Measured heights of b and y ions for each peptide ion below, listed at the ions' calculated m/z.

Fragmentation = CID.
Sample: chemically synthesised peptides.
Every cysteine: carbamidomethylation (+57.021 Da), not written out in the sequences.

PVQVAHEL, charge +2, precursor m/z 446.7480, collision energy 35
197.128 = 47% = b2 / 261.145 = 3% = y2 / 316.679 = 14% = b6^2 / 325.187 = 36% = b3 / 348.687 = 2% = y6^2 / 381.201 = 86% = b7^2
398.203 = 16% = y3 / 424.255 = 20% = b4 / 469.241 = 22% = y4 / 495.293 = 7% = b5 / 568.309 = 40% = y5 / 632.352 = 21% = b6
696.367 = 100% = y6 / 761.394 = 3% = b7 / 795.436 = 12% = y7

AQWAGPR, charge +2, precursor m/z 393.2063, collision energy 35
200.103 = 39% = b2 / 272.172 = 2% = y2 / 293.658 = 3% = y5^2 / 329.193 = 24% = y3 / 357.688 = 6% = y6^2 / 386.182 = 10% = b3
400.230 = 24% = y4 / 457.219 = 14% = b4 / 514.241 = 2% = b5 / 586.310 = 100% = y5

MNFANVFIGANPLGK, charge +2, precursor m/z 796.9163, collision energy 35
246.091 = 2% = b2 / 317.218 = 2% = y3 / 393.159 = 9% = b3 / 414.271 = 26% = y4 / 464.196 = 5% = b4 / 528.314 = 25% = y5
578.239 = 6% = b5 / 599.351 = 16% = y6 / 656.373 = 91% = y7 / 674.375 = 5% = y13^2 / 677.308 = 25% = b6 / 731.396 = 3% = y14^2
769.457 = 37% = y8 / 824.376 = 8% = b7 / 916.525 = 100% = y9 / 937.460 = 22% = b8 / 994.482 = 7% = b9 / 1015.594 = 18% = y10
1065.519 = 13% = b10 / 1129.636 = 23% = y11 / 1179.562 = 15% = b11 / 1200.674 = 14% = y12 / 1347.742 = 7% = y13 / 1389.698 = 9% = b13
1446.720 = 2% = b14

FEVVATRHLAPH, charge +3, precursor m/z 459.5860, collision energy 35
156.077 = 3% = y1 / 253.130 = 15% = y2 / 277.118 = 38% = b2 / 324.167 = 5% = y3 / 365.709 = 2% = y6^2 / 376.187 = 10% = b3
402.224 = 3% = b7^2 / 416.233 = 6% = y7^2 / 437.251 = 7% = y4 / 451.751 = 17% = y8^2 / 470.754 = 2% = b8^2 / 475.255 = 1% = b4
501.286 = 42% = y9^2 / 527.296 = 7% = b9^2 / 546.292 = 1% = b5 / 550.820 = 100% = y10^2 / 562.814 = 7% = b10^2 / 574.310 = 3% = y5
611.341 = 2% = b11^2 / 615.341 = 26% = y11^2

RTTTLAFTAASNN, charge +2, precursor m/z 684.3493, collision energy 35
247.104 = 7% = y2 / 334.136 = 24% = y3 / 359.204 = 4% = b3 / 405.173 = 25% = y4 / 446.748 = 3% = b8^2 / 460.251 = 8% = b4
476.210 = 23% = y5 / 482.267 = 10% = b9^2 / 517.785 = 23% = b10^2 / 561.301 = 17% = b11^2 / 573.336 = 37% = b5 / 577.258 = 65% = y6
618.323 = 17% = b12^2 / 644.373 = 60% = b6 / 724.326 = 36% = y7 / 791.441 = 100% = b7 / 795.363 = 23% = y8 / 892.489 = 53% = b8
908.447 = 6% = y9 / 963.526 = 70% = b9 / 1009.495 = 4% = y10 / 1034.563 = 84% = b10 / 1110.543 = 1% = y11 / 1121.595 = 25% = b11
1235.638 = 4% = b12

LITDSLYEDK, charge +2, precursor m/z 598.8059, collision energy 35
227.175 = 16% = b2 / 262.140 = 2% = y2 / 328.223 = 3% = b3 / 391.182 = 3% = y3 / 443.250 = 2% = b4 / 485.722 = 4% = y8^2
530.282 = 2% = b5 / 542.264 = 1% = y9^2 / 554.246 = 9% = y4 / 643.366 = 4% = b6 / 667.330 = 3% = y5 / 754.362 = 6% = y6
806.429 = 3% = b7 / 869.389 = 10% = y7 / 935.472 = 3% = b8 / 970.436 = 100% = y8 / 1050.499 = 1% = b9 / 1083.520 = 2% = y9

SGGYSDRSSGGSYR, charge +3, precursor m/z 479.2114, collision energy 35
145.061 = 3% = b2 / 202.082 = 3% = b3 / 338.182 = 3% = y2 / 362.156 = 1% = b7^2 / 365.146 = 8% = b4 / 405.672 = 3% = b8^2
425.214 = 9% = y3 / 435.215 = 5% = y8^2 / 449.188 = 4% = b9^2 / 452.178 = 1% = b5 / 492.728 = 9% = y9^2 / 536.244 = 100% = y10^2
539.257 = 11% = y5 / 617.776 = 30% = y11^2 / 626.289 = 2% = y6 / 646.287 = 54% = y12^2 / 674.797 = 12% = y13^2 / 713.321 = 1% = y7

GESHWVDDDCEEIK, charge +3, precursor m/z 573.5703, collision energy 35
187.071 = 14% = b2 / 195.123 = 7% = y3^2 / 259.645 = 10% = y4^2 / 260.197 = 28% = y2 / 274.103 = 4% = b3 / 299.124 = 6% = b5^2
339.660 = 26% = y5^2 / 348.659 = 25% = b6^2 / 389.239 = 25% = y3 / 397.173 = 32% = y6^2 / 406.172 = 35% = b7^2 / 411.162 = 10% = b4
454.687 = 51% = y7^2 / 463.686 = 48% = b8^2 / 512.200 = 55% = y8^2 / 518.282 = 58% = y4 / 521.199 = 49% = b9^2 / 561.735 = 71% = y9^2
597.242 = 16% = b5 / 601.214 = 22% = b10^2 / 654.774 = 9% = y10^2 / 665.736 = 14% = b11^2 / 678.313 = 77% = y5 / 696.310 = 54% = b6
723.304 = 9% = y11^2 / 730.257 = 48% = b12^2 / 766.820 = 100% = y12^2 / 786.799 = 93% = b13^2 / 793.340 = 51% = y6 / 811.337 = 30% = b7
831.341 = 7% = y13^2 / 908.367 = 35% = y7 / 926.364 = 14% = b8 / 1023.394 = 48% = y8 / 1041.391 = 7% = b9 / 1201.422 = 4% = b10
1308.541 = 1% = y10 / 1330.464 = 1% = b11

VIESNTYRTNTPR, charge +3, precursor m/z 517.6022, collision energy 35
213.160 = 13% = b2 / 342.202 = 2% = b3 / 373.219 = 1% = y3 / 454.241 = 3% = y7^2 / 487.262 = 1% = y4 / 504.765 = 2% = y8^2
561.786 = 2% = y9^2 / 605.302 = 11% = y10^2 / 669.823 = 100% = y11^2 / 726.365 = 9% = y12^2 / 807.388 = 1% = b7

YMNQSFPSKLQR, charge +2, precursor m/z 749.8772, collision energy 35
295.111 = 5% = b2 / 303.178 = 5% = y2 / 409.154 = 4% = b3 / 416.262 = 12% = y3 / 438.259 = 2% = y7^2 / 481.775 = 2% = y8^2
537.213 = 13% = b4 / 542.250 = 3% = b9^2 / 544.357 = 5% = y4 / 545.804 = 6% = y9^2 / 598.792 = 2% = b10^2 / 602.825 = 28% = y10^2
624.245 = 6% = b5 / 631.389 = 7% = y5 / 662.821 = 4% = b11^2 / 668.346 = 17% = y11^2 / 728.441 = 100% = y6 / 771.313 = 5% = b6
875.510 = 32% = y7 / 962.542 = 36% = y8 / 1083.493 = 2% = b9 / 1090.600 = 5% = y9 / 1196.577 = 2% = b10 / 1204.643 = 6% = y10
1324.635 = 6% = b11